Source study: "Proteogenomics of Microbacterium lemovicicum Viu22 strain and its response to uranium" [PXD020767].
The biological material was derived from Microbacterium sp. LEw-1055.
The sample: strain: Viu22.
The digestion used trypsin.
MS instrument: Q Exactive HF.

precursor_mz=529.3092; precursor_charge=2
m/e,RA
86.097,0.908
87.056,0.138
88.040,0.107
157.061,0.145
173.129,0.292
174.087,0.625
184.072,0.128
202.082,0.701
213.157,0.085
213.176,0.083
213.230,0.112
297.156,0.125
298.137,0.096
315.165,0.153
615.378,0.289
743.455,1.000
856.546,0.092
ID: NSLGAAQLRK (60%) or anything else (40%)
Peak annotations:
y7: 743.455
y8: 856.546
b2: 202.082
b3: 315.165
b2-18: 184.072
b3-18: 297.156
b3-17: 298.137
a1: 87.056
a2: 174.087
immonium L/I: 86.097